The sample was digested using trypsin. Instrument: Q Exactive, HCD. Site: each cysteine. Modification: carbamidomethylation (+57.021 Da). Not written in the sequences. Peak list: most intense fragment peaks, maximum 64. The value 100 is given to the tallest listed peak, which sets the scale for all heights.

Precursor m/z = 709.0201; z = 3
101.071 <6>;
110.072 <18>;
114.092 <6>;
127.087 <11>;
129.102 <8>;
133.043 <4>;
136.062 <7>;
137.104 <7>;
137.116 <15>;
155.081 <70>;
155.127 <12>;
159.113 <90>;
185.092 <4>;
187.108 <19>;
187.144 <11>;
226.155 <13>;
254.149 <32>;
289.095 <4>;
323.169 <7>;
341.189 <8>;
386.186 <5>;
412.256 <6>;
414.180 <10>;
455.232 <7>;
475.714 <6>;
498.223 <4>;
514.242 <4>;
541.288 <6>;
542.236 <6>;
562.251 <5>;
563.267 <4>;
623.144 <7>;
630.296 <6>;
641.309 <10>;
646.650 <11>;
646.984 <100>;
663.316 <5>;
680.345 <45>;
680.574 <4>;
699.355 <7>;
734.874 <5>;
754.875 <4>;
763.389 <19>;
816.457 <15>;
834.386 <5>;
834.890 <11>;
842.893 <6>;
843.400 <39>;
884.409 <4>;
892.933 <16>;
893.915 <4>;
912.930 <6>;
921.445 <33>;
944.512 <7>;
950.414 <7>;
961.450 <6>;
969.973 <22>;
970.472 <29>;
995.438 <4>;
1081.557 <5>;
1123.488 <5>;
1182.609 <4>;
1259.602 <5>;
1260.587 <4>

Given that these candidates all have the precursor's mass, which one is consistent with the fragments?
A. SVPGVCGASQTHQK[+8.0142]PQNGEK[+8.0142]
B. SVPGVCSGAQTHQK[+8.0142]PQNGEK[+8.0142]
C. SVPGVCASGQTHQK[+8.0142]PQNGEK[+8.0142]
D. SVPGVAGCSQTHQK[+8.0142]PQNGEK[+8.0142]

The answer is A, SVPGVCGASQTHQK[+8.0142]PQNGEK[+8.0142]. Per candidate, the matched b and y ions number 17 for A, 15 for B, 15 for C and 15 for D.

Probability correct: 0.99
Ion assignments: 101.071 -> imm. Q; 110.072 -> imm. H; 127.087 -> internal-PG-CO; 133.043 -> imm. C(cam); 137.116 -> y1-H2O+; 155.081 -> internal-PG; 155.127 -> y1+; 159.113 -> a2+; 187.108 -> b2+; 254.149 -> internal-VPG; 289.095 -> internal-CGA; 323.169 -> b4-H2O+; 341.189 -> y3+; 414.180 -> internal-PGVC; 455.232 -> y4+; 541.288 -> y9++; 542.236 -> internal-PGVCGA; 646.984 -> y18+++; 663.316 -> y6-NH3+; 680.345 -> y6+; 699.355 -> y12++; 734.874 -> y13++; 754.875 -> y14-NH3++; 763.389 -> y14++; 816.457 -> y7+; 834.386 -> y15-H2O++; 834.890 -> y15-NH3++; 843.400 -> y15++; 884.409 -> b17-NH3++; 892.933 -> b17++; 912.930 -> b18-NH3++; 921.445 -> b18++; 944.512 -> y8+; 961.450 -> y18-NH3++; 969.973 -> y18++; 970.472 -> y18++ M+1; 1081.557 -> y9+; 1182.609 -> y10+